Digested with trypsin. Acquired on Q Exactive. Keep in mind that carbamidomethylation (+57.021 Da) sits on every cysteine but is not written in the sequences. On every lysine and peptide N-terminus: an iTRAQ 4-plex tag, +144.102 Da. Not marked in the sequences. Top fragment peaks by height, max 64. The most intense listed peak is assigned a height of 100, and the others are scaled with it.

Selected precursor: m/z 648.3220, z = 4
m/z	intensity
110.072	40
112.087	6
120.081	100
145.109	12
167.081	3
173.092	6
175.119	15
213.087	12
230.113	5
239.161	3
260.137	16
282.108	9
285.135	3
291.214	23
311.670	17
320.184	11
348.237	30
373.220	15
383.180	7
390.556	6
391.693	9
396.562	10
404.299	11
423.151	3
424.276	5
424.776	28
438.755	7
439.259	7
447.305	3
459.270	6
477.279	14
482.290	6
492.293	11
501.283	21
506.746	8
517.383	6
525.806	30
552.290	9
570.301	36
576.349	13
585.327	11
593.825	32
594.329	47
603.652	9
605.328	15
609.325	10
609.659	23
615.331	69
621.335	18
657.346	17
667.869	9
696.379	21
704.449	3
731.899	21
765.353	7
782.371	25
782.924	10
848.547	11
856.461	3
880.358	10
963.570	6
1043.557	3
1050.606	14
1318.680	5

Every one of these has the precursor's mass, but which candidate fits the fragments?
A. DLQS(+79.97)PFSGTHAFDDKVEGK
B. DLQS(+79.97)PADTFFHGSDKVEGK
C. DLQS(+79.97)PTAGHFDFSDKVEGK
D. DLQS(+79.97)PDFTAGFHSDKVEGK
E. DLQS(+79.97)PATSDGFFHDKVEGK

D: DLQS(+79.97)PDFTAGFHSDKVEGK.

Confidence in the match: high, 99%
Explained peaks: 110.072 (immonium H), 120.081 (immonium F), 145.109 (tag ion), 173.092 (TA internal), 213.087 (PD internal), 230.113 (TAG internal), 260.137 (b1), 285.135 (FH internal), 291.214 (y1), 348.237 (y2), 373.220 (b2), 396.562 (y8^3), 424.776 (y5^2), 459.270 (y3-H2O), 477.279 (y3), 482.290 (y6^2), 501.283 (b3), 525.806 (y7^2), 570.301 (b4-H3PO4), 576.349 (y4), 585.327 (y8-H2O^2), 594.329 (y8^2), 667.869 (y9^2), 696.379 (y10^2), 731.899 (y11^2), 765.353 (b13-H3PO4^2), 848.547 (y5), 880.358 (b6), 963.570 (y6), 1050.606 (y7)